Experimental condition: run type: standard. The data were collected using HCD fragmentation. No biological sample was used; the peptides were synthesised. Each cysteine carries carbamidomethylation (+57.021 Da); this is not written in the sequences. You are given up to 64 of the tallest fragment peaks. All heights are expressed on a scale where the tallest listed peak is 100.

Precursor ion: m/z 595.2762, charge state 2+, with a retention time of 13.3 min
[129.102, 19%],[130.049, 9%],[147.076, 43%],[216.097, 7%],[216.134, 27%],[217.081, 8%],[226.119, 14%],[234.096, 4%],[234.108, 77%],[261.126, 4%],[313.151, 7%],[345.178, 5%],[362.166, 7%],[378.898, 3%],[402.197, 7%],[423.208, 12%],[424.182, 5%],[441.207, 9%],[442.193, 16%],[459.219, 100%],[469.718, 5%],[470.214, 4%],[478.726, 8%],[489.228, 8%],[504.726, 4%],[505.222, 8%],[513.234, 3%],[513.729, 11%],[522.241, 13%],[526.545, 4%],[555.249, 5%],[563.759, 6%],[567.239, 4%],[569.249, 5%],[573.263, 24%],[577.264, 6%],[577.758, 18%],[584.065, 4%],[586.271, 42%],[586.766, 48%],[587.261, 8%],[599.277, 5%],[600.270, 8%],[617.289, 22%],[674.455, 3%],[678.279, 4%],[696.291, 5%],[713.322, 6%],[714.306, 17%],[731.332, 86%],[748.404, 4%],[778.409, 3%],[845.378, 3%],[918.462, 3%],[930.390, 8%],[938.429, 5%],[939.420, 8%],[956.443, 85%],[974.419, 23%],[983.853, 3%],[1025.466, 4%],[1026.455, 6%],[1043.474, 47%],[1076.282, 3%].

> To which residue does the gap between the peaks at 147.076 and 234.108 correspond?
Spacing 87.032 -> serine (S), residue mass 87.032.

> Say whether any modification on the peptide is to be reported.
No modification to report.

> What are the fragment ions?
147.08	y1
234.11	y2
362.17	y3
459.22	y4
573.26	y5
845.38	y8
974.42	y9
216.13	b2
345.18	b3
402.20	b4
489.23	b5
617.29	b6
731.33	b7
956.44	b9
478.73	b9^2
1043.47	b10
522.24	b10^2
130.05	y1-17
216.10	y2-18
217.08	y2-17
441.21	y4-18
442.19	y4-17
555.25	y5-18
599.28	b6-18
713.32	b7-18
714.31	b7-17
938.43	b9-18
939.42	b9-17
469.72	b9-18^2
470.21	b9-17^2
1025.47	b10-18
1026.46	b10-17
513.23	b10-18^2
513.73	b10-17^2
586.27	p-18^2
586.77	p-17^2
226.12	PQ internal
313.15	PQS internal

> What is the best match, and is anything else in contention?
SKEGSQNPQSQ - near certain, 99%

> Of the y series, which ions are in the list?
y1, y2, y3, y4, y5, y8 and y9.

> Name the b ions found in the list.
b2, b3, b4, b5, b6, b7, b9 and b10.

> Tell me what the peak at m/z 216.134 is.
Ion b2 is the peak at m/z 216.134: the first 2 residues (SK), charge 1+.

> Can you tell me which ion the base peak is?
That peak, m/z 459.219, is y4: the last 4 residues (PQSQ), charge 1+.